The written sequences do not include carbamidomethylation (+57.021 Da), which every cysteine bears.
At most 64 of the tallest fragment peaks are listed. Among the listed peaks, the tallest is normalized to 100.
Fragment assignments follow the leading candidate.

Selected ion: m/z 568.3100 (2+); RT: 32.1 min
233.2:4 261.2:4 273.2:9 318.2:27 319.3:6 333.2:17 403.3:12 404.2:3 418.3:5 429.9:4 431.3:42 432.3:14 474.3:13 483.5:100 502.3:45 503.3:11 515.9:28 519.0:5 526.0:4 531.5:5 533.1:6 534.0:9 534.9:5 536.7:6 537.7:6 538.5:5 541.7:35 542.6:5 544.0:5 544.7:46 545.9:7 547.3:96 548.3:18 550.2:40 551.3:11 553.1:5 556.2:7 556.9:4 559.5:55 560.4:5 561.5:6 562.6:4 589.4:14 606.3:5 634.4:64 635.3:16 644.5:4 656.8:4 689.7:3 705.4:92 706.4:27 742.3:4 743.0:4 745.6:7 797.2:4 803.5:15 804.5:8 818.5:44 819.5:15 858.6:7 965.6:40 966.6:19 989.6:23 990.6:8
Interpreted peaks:
  333.2 y2 +WK
  432.3 y3 +V
  547.3 y4 +D
  634.4 y5 +S
  705.4 y6 +A
  818.5 y7 +I
  965.6 y8 +F
  483.5 y8++
  318.2 b3 +GIF
  431.3 b4 +I
  502.3 b5 +A
  589.4 b6 +S
  803.5 b8 +DV
  989.6 b9 +W
  403.3 a4
  474.3 a5 or y8-H2O++
  559.5 precursor-H2O++
  503.3 b5 isotope
  548.3 y4 isotope
  635.3 y5 isotope
  706.4 y6 isotope
  804.5 b8 isotope
  819.5 y7 isotope
  966.6 y8 isotope
  990.6 b9 isotope
Proposed peptide: GIFIASDVWK (99%)
PTMs: none
Explained intensity: 71%
Backbone bonds with an ion: 8 of 9
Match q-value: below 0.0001
Neutral mass: 1134.605 Da
Stretches of unproven order: G1-I2

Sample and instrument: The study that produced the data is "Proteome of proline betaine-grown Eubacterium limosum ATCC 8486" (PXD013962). The sample is from Eubacterium limosum. The proteins had been digested by trypsin. The peptides were measured on Orbitrap Fusion. Expect fragment mass errors of up to 0.5 m/z.